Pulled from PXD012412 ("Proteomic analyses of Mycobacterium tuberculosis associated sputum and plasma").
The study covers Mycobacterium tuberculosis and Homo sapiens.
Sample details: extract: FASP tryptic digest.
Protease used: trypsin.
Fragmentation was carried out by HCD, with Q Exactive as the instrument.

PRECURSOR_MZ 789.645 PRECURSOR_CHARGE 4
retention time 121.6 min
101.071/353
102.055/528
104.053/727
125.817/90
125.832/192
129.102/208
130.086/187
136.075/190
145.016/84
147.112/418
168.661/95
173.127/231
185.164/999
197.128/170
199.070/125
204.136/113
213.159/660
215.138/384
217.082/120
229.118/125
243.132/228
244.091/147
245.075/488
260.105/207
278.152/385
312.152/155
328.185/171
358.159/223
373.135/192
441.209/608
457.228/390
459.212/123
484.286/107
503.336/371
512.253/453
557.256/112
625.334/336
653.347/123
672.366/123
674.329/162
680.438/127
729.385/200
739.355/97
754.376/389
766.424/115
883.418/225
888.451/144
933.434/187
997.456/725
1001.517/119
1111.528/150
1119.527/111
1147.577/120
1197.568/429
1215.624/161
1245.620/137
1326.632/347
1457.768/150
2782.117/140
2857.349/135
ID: VLDELTLSKTDLEMQIESLNEELAYMK [almost certain]
Bond coverage: 15 of 26
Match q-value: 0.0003
From protein: Keratin, type I cytoskeletal 13 (KRT13, P13646)
Position in protein: 214-240
Neutral mass: 3154.551 Da
Order not fixed by the main ion series: V1-L2, L5-D11, L12-E13, M14-I16, S18-L19
Peaks accounted for:
101.07 imm Q
102.06 imm E
104.05 imm M
129.10 y1-18
130.09 y1-17
136.08 imm Y
147.11 y1
185.16 a2
197.13 int(LT-18)
199.07 int(TD-18)
213.16 b2
215.14 int(LT)
217.08 int(TD)
229.12 int(LD)
243.13 int(EL)
244.09 int(NE)
245.08 int(DE)
260.11 int(MQ)
278.15 y2
328.19 b3
358.16 int(LDE)
373.14 int(NEE)
441.21 y3
457.23 b4
512.25 y4
625.33 y5
653.35 b6-18
729.39 b13^2
754.38 y6
766.42 b7-18
883.42 y7
997.46 y8
1197.57 y10
1215.62 b11
1326.63 y11
1457.77 b13